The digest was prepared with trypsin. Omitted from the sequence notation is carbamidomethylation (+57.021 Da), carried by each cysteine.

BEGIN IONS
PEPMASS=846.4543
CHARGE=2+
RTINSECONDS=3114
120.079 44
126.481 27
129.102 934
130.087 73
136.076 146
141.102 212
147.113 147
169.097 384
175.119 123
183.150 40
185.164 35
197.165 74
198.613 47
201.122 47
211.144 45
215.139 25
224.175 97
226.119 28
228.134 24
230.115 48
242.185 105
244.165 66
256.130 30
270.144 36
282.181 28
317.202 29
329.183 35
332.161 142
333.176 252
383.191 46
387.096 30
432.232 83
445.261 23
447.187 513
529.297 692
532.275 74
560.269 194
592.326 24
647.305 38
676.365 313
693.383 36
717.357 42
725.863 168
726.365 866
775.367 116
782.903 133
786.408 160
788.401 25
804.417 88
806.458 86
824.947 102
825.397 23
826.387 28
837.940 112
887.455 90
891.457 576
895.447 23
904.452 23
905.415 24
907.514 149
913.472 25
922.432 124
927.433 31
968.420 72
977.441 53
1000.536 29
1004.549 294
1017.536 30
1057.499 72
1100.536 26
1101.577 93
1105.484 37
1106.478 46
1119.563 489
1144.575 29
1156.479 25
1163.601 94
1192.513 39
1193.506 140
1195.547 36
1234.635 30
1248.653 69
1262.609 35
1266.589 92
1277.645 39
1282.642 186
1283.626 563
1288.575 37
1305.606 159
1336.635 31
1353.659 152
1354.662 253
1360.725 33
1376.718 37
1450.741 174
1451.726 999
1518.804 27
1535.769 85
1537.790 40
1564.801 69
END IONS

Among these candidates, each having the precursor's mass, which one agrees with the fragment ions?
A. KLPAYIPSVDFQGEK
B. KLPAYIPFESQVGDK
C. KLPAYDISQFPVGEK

C, which is KLPAYDISQFPVGEK.

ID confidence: high
Interpreted peaks:
120.079,immonium F
129.102,y1-H2O
130.087,y1-NH3
136.076,immonium Y
147.113,y1
224.175,b2-H2O
242.185,b2
282.181,int. LPA
332.161,int. PAY
333.176,y3
383.191,int. PVGE
447.187,int. PAYD
529.297,y5
560.269,int. PAYDI
647.305,int. PAYDIS
676.365,y6
717.357,y13-NH3(2+)
725.863,y13(2+)
786.408,y7-H2O
804.417,y7
837.940,prec-NH3(2+)
891.457,y8
1004.549,y9
1101.577,y10-H2O
1119.563,y10
1163.601,b10
1282.642,y11
1336.635,y12-NH3
1353.659,y12
1450.741,y13
Likely interfering peptide: SAAVVANICVYADQGR [z=2] - y1 175.119, b3 230.115, b4 329.183, y8 968.420, y10 1195.547, y11 1266.589, y14 1535.769